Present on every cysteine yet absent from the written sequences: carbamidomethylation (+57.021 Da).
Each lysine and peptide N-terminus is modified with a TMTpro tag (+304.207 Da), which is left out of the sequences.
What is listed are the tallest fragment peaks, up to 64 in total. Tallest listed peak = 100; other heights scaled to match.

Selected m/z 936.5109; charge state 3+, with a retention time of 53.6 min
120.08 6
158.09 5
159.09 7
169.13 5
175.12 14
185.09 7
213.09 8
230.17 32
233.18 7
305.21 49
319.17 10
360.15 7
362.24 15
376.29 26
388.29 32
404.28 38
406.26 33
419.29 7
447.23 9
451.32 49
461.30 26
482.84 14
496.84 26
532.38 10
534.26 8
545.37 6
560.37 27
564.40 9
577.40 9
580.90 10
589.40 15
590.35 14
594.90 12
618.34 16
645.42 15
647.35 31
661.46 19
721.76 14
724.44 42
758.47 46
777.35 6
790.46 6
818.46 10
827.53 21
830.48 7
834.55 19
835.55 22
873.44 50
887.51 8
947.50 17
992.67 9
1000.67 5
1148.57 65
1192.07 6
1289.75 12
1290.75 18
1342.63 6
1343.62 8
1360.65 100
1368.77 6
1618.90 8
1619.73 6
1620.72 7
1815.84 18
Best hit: VGVKPVGSDPDFQPELSGAGSR
Conf.: 99%
Monoisotopic mass: 2806.5111 Da | Precursor mass error: -0.1 ppm | Bonds covered: 14 of 21 | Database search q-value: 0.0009 | Observed mass: 2806.511 Da
Fragment annotation: 120.08 Imm-F, 158.09 y1-17, 175.12 y1, 185.09 DP-28 internal, 213.09 DP internal, 305.21 whole tag, 319.17 y3, 360.15 PDF internal, 376.29 a1, 404.28 b1, 447.23 y5, 461.30 b2, 496.84 b4^2, 532.38 a3, 534.26 y6, 545.37 b5^2, 560.37 b3, 589.40 GVK internal, 594.90 b6^2, 647.35 y7, 724.44 b9^2, 830.48 b11^2, 873.44 y9, 992.67 b4, 1148.57 y11, 1342.63 y13-18, 1343.62 y13-17, 1360.65 y13, 1619.73 y16, 1620.72 y16 isotope, 1815.84 y18

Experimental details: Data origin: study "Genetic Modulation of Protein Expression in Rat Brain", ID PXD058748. The sample originates from Rattus norvegicus. Conditions of this sample: material: whole brain. Proteins were cut into peptides with trypsin. Acquisition: HCD on Orbitrap Fusion.